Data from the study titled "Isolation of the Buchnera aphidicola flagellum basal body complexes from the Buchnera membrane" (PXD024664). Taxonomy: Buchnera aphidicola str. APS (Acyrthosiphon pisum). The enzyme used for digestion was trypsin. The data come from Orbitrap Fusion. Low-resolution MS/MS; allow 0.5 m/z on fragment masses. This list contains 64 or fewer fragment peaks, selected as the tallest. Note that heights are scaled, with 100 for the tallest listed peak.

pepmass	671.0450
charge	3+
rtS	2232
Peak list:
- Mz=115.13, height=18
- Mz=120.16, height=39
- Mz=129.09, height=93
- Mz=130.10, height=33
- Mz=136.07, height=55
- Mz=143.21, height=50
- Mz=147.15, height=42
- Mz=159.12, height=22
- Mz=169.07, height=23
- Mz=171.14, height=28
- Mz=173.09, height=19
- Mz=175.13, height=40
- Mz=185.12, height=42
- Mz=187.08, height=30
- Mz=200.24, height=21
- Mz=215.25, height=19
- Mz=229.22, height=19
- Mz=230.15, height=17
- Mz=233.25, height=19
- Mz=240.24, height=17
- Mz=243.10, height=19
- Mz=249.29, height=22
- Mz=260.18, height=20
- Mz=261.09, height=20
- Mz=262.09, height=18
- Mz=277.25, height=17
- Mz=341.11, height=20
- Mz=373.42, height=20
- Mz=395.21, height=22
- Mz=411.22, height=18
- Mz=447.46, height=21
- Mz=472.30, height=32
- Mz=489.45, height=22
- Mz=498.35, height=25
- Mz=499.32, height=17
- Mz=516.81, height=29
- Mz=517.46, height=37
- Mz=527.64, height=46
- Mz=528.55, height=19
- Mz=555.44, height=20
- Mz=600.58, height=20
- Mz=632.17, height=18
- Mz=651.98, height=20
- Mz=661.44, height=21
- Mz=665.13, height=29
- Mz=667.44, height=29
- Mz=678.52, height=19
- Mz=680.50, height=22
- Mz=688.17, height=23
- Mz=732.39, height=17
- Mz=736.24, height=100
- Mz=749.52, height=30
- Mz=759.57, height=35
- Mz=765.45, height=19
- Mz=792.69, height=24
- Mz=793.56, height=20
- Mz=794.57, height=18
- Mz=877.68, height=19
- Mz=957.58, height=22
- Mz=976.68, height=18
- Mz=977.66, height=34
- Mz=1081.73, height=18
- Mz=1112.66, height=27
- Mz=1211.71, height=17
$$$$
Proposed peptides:
- KEGIIPALESSHALAYALK (confidence 99%)
Calculated mass: 2010.1150 Da
Precursor error: -0.9 ppm
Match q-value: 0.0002
Protein match: Tryptophan synthase beta chain (trpB, Q44685)
Precursor neutral mass: 2010.113 Da
Order not shown by the fragments: K1-E2, G3-I4, P6-A7, L8-H12, L14-A15, Y16-A17
Peak annotations: y1-H2O (129.09) | immonium Y (136.07) | y1 (147.15) | y2-NH3 (243.10) | y2 (260.18) | b4-NH3 (411.22) | b12^2+ (632.17) | y12^2+ (651.98) | y6-NH3 (661.44) | precursor-H2O^3+ (665.13) | b13^2+ (667.44) | y6 or y13-H2O^2+ (678.52) | y7-NH3 (732.39) | y14^2+ (736.24) | y7 (749.52) | b15^2+ (759.57) | y15^2+ (792.69) | y17^2+ (877.68)